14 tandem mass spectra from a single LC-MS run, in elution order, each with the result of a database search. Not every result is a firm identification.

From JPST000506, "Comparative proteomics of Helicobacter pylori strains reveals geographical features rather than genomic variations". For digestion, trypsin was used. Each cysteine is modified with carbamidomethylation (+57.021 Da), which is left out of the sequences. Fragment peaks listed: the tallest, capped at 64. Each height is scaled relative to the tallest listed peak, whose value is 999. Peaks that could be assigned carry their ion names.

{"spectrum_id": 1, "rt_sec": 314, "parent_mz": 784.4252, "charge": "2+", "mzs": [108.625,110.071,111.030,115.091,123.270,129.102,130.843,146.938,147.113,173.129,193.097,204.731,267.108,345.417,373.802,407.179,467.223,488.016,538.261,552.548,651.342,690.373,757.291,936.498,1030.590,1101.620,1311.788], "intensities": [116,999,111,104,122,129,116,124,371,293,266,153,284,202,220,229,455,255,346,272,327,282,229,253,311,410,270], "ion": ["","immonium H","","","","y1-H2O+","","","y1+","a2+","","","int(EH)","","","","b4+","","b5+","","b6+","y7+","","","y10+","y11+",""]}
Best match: SIEHALNLGSNTAIK (0.90)
Modifications: none
Monoisotopic mass: 1566.8366 Da
Share of listed intensity explained: 58%
Taxon: Helicobacter pylori

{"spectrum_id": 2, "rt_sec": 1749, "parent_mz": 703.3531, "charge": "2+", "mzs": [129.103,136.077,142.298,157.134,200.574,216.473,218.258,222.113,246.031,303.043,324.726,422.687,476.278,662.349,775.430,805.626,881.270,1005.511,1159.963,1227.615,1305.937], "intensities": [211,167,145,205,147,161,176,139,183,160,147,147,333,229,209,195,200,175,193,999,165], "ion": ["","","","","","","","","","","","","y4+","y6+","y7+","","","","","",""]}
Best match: [+42.0106]-M[+15.9949]VNDIIADSLTR (0.90)
Modifications: acetylation on the N-terminus and oxidation on M1
Monoisotopic mass: 1404.6919 Da
Share of listed intensity explained: 16%
Taxon: Helicobacter pylori

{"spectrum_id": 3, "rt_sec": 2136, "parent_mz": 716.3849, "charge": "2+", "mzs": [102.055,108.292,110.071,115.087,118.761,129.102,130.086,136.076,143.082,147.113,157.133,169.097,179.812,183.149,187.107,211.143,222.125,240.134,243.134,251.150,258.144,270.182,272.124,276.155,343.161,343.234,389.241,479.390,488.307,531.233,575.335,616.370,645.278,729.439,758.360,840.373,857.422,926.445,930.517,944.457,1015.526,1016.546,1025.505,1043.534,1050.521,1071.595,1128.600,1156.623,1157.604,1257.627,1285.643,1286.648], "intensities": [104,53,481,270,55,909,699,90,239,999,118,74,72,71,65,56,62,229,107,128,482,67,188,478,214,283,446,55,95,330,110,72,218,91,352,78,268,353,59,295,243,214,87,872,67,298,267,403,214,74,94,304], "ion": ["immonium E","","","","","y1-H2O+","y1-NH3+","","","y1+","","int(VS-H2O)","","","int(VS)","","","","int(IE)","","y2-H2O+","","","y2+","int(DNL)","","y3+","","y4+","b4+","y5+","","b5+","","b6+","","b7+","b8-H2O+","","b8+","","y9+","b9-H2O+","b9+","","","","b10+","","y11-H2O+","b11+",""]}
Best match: RMQDNLVSVIEK (0.99)
Modifications: none
Monoisotopic mass: 1430.7551 Da
Share of listed intensity explained: 66%

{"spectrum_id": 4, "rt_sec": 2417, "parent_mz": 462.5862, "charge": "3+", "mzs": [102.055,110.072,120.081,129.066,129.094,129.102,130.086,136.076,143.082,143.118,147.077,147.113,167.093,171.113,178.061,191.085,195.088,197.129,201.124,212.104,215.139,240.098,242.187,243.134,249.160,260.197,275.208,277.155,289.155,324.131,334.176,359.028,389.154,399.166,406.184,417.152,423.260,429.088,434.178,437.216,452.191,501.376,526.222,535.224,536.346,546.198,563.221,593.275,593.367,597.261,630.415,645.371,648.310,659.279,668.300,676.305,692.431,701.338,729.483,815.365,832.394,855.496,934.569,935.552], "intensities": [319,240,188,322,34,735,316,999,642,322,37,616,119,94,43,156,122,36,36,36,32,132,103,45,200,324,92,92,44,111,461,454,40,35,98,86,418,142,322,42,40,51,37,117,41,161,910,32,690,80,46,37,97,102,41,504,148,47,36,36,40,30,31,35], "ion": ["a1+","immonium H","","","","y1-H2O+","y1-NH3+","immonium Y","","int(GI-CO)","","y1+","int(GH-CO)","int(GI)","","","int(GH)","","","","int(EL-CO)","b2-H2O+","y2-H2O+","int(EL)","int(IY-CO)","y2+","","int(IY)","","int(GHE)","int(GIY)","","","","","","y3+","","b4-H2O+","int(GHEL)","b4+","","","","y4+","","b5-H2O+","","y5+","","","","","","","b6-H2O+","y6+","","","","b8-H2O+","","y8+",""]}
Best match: EQGHELVGIYLK (0.99)
Modifications: none
Monoisotopic mass: 1384.7351 Da
Share of listed intensity explained: 71%
Taxon: Helicobacter pylori

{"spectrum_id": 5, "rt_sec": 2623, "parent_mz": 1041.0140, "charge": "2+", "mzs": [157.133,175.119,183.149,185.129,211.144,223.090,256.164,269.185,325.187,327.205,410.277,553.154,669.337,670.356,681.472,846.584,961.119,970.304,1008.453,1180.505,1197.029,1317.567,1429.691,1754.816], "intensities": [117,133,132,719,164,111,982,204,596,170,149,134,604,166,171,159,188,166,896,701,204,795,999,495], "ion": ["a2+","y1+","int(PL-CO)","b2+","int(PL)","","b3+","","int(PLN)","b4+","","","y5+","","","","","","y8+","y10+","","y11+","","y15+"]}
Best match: ALAAPLNIHGDHSDMYLSR (0.90)
Modifications: none
Monoisotopic mass: 2080.0160 Da
Share of listed intensity explained: 71%

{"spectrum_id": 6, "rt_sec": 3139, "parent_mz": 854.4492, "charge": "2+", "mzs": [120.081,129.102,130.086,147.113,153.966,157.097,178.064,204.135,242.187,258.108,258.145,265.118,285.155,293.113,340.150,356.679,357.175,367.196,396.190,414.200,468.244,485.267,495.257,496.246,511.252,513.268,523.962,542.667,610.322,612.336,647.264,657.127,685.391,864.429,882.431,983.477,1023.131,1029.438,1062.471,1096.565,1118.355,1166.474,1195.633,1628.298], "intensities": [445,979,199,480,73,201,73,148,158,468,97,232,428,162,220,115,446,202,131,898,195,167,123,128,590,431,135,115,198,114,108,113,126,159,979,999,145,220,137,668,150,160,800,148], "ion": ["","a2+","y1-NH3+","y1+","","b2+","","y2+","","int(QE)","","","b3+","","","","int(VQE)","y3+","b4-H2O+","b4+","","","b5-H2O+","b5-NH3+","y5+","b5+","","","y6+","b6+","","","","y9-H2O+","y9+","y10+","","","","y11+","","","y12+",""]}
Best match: GVQEVVLTGTNVGSYGK (0.99)
Modifications: none
Monoisotopic mass: 1706.8839 Da
Share of listed intensity explained: 74%
Taxon: Helicobacter pylori

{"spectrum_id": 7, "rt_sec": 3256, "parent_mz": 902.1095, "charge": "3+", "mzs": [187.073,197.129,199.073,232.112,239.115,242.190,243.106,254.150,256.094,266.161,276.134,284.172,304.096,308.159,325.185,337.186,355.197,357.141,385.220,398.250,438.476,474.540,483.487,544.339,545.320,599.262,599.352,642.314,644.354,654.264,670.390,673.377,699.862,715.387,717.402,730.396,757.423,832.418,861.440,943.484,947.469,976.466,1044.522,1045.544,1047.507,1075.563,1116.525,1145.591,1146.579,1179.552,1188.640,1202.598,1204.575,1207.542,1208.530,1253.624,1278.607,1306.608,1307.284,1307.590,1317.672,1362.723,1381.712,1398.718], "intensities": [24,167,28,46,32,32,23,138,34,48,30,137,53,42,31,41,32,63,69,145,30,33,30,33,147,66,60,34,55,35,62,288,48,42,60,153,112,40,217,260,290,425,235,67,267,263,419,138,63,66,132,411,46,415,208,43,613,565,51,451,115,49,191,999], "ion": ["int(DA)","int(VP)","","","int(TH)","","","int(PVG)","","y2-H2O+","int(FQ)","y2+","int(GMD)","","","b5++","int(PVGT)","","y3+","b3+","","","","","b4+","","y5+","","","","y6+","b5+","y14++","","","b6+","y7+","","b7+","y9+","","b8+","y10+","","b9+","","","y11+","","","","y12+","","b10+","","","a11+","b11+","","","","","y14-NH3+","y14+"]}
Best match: RQIFQGMDACVPVGTTGESATLTHK (0.99)
Modifications: only the fixed ones
Monoisotopic mass: 2703.3109 Da
Share of listed intensity explained: 68%
Taxon: Helicobacter pylori

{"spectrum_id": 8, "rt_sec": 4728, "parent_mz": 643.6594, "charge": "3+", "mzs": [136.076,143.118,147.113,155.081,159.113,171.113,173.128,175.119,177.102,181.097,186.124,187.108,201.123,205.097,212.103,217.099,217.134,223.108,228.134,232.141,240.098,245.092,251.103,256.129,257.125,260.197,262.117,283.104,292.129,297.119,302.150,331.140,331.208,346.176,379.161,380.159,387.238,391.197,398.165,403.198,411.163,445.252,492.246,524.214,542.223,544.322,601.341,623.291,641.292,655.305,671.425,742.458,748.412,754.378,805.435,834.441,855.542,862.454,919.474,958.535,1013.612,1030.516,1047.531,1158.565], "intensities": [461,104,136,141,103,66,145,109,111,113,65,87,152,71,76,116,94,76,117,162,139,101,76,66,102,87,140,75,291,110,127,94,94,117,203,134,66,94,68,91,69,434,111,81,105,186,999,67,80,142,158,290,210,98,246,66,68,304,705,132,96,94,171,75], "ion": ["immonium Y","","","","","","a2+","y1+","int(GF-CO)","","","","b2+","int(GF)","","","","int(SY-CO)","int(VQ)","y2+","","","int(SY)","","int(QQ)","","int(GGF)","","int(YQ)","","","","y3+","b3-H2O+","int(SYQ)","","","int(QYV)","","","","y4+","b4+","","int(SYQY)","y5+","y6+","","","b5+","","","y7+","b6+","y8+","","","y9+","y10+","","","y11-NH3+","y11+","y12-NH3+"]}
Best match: ISYQYVQQGGGFGVNVGR (0.98)
Modifications: none
Monoisotopic mass: 1927.9541 Da
Share of listed intensity explained: 66%

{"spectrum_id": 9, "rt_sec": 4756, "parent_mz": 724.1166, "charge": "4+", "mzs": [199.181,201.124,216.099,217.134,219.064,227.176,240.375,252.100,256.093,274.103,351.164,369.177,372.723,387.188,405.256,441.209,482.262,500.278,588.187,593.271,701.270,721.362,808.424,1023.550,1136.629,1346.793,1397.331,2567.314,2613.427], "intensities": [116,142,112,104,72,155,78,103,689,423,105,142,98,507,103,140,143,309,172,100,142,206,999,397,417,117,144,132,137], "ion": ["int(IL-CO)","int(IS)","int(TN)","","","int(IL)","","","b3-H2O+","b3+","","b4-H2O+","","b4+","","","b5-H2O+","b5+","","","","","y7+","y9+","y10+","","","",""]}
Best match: GSEILIDDNSEVNANSVISKPTTNTFK (0.60)

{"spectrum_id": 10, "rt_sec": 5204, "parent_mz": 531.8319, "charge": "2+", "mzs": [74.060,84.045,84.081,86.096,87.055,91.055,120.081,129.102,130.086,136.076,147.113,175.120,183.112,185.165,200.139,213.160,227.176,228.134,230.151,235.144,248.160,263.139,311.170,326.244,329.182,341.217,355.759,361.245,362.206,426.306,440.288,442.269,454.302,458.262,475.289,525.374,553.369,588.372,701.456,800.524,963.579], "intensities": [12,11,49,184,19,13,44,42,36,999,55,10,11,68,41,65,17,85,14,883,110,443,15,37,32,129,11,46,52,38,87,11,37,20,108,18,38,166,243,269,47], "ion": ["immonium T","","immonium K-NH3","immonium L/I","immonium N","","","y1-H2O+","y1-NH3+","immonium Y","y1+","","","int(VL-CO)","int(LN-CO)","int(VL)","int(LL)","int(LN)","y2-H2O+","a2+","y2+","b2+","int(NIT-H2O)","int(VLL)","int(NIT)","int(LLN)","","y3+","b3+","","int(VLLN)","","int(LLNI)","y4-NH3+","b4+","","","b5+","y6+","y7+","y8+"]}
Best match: VYVLLNITK (0.99)
Modifications: none
Monoisotopic mass: 1061.6485 Da
Share of listed intensity explained: 96%
Taxon: Helicobacter pylori

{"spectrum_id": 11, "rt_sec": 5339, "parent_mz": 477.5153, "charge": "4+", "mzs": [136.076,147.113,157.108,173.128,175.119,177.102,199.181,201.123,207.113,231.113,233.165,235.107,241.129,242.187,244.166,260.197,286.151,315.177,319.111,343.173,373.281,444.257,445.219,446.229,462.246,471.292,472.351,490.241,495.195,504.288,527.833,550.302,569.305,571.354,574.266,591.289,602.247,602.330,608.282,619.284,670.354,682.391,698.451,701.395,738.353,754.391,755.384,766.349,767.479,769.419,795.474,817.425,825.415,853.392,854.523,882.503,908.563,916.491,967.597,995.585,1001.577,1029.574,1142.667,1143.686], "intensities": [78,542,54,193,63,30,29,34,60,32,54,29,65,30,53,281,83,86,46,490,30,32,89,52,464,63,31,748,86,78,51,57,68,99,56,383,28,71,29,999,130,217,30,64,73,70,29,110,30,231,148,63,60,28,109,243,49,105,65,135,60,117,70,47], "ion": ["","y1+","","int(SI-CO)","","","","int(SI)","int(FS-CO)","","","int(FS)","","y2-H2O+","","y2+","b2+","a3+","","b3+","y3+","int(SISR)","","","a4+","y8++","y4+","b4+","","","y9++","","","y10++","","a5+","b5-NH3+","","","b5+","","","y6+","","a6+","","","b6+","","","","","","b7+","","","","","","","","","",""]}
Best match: REGFEFSISRPEVIIK (0.99)
Modifications: none
Monoisotopic mass: 1906.0312 Da
Share of listed intensity explained: 61%
Taxon: Helicobacter pylori

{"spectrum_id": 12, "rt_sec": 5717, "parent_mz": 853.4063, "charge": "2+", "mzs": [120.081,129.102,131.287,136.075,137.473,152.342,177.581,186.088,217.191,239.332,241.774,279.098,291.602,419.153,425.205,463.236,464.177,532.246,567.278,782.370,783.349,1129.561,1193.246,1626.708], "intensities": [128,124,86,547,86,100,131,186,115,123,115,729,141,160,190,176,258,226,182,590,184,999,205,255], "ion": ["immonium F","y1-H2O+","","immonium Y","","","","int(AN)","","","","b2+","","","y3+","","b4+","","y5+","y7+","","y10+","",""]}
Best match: YDANITFVSQAAYDK (0.90)
Modifications: none
Monoisotopic mass: 1704.7995 Da
Share of listed intensity explained: 65%
Taxon: Helicobacter pylori

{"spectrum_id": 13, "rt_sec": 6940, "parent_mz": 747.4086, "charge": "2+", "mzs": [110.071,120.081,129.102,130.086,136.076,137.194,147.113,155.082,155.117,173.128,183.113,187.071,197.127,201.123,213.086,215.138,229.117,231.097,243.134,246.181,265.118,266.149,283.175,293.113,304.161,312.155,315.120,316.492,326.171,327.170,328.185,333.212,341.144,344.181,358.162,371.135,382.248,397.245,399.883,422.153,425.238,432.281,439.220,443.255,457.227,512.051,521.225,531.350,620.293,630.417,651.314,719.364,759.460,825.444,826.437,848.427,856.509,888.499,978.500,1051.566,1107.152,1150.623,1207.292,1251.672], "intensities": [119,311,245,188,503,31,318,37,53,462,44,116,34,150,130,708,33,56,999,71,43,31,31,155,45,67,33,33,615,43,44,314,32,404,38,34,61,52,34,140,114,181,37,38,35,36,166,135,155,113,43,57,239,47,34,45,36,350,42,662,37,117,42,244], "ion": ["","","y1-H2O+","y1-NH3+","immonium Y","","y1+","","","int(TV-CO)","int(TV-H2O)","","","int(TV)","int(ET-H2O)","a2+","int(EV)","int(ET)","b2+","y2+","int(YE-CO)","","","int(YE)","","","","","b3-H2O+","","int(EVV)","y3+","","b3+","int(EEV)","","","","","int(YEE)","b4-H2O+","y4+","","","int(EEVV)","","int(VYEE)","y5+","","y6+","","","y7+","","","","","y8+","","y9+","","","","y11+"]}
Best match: IETVYEEVVVSVK (0.99)
Modifications: none
Monoisotopic mass: 1492.8025 Da
Share of listed intensity explained: 80%
Taxon: Helicobacter pylori

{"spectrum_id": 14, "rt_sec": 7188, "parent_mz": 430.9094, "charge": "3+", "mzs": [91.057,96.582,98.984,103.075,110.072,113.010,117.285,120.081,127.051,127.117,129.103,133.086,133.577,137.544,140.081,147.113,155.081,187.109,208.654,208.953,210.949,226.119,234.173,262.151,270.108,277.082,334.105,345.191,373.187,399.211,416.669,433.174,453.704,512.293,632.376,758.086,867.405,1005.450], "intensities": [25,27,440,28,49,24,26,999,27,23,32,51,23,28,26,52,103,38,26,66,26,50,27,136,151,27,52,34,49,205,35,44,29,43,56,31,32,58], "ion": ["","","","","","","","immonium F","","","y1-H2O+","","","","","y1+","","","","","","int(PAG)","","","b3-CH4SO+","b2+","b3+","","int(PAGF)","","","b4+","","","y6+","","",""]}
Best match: M[+15.9949]EGVLIPAGFIK (0.90)
Modifications: oxidation on M1
Monoisotopic mass: 1289.7053 Da
Share of listed intensity explained: 47%